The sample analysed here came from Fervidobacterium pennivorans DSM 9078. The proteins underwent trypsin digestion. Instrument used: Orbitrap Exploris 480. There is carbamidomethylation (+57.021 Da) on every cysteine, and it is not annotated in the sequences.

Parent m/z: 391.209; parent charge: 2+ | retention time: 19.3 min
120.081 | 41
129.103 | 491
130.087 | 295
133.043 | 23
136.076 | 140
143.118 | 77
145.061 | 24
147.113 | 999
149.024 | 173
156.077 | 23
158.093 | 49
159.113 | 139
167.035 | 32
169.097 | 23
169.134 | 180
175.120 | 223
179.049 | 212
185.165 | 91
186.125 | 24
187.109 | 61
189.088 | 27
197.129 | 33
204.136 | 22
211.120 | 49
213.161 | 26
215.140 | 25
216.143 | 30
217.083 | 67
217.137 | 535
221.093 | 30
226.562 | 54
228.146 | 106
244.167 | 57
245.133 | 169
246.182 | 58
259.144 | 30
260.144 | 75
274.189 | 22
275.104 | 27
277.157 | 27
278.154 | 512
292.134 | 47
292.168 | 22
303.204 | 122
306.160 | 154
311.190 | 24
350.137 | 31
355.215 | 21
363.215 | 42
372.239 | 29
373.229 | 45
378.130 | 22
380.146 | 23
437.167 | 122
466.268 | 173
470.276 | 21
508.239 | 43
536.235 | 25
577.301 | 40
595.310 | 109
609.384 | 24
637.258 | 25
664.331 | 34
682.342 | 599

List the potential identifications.
VSEYGVK
Confidence: 99%

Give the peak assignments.
147.113 y1, 246.182 y2, 303.204 y3, 466.268 y4, 595.310 y5, 682.342 y6, 187.109 b2, 536.235 b5, 129.103 y1-H2O, 130.087 y1-NH3, 577.301 y5-H2O, 664.331 y6-H2O, 169.097 b2-H2O, 159.113 a2, 508.239 a5, 350.137 internal-EYG, 380.146 internal-SEY, 437.167 internal-SEYG, 136.076 immonium Y